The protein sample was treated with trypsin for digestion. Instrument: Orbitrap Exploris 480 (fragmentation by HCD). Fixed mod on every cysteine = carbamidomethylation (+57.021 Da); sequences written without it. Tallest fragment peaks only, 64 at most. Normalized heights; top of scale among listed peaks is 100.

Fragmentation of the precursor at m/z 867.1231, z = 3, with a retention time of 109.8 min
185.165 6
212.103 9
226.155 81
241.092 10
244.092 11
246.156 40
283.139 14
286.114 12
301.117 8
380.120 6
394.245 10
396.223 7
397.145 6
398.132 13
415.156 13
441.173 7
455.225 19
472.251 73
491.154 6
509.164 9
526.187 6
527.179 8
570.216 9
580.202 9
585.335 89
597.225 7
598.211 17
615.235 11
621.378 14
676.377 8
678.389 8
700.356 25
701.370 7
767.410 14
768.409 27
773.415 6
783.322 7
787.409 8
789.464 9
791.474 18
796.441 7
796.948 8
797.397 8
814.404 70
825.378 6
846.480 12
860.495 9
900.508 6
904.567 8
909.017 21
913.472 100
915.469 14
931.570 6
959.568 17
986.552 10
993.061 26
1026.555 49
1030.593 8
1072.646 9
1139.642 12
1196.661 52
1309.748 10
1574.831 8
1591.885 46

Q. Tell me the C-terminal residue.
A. Arginine (R).

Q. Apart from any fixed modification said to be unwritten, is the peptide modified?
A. No, there is none to report.

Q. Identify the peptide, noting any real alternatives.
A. {"GGGNEEAPAPKPNALGLIVNDIPEAR": 0.99}

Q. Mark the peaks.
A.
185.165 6 unknown
212.103 9 PN internal
226.155 81 PK internal
241.092 10 unknown
244.092 11 NE internal
246.156 40 y2
283.139 14 PNA internal
286.114 12 b4
301.117 8 GNE internal
380.120 6 unknown
394.245 10 PAPK internal
396.223 7 PNAL internal
397.145 6 b5-H2O
398.132 13 b5-NH3
415.156 13 b5
441.173 7 unknown
455.225 19 y4-NH3
472.251 73 y4
491.154 6 unknown
509.164 9 unknown
526.187 6 b6-H2O
527.179 8 unknown
570.216 9 unknown
580.202 9 unknown
585.335 89 y5
597.225 7 b7-H2O
598.211 17 b7-NH3
615.235 11 b7
621.378 14 unknown
676.377 8 unknown
678.389 8 unknown
700.356 25 y6
701.370 7 unknown
767.410 14 unknown
768.409 27 unknown
773.415 6 unknown
783.322 7 b9
787.409 8 unknown
789.464 9 unknown
791.474 18 unknown
796.441 7 y15^2
796.948 8 y15^2 isotope
797.397 8 unknown
814.404 70 y7
825.378 6 unknown
846.480 12 unknown
860.495 9 y16^2
900.508 6 y17-NH3^2
904.567 8 unknown
909.017 21 y17^2
913.472 100 y8
915.469 14 unknown
931.570 6 unknown
959.568 17 unknown
986.552 10 unknown
993.061 26 y19^2
1026.555 49 y9
1030.593 8 unknown
1072.646 9 unknown
1139.642 12 y10
1196.661 52 y11
1309.748 10 y12
1574.831 8 unknown
1591.885 46 y15

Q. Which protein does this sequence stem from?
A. Probable periplasmic serine endoprotease DegP-like (mucD, Q1LKM7), residues 398 to 423.

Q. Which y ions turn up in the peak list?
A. y2, y4, y5, y6, y7, y8, y9, y10, y11, y12, y15, y16, y17 and y19.

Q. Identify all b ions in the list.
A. b4, b5, b7 and b9.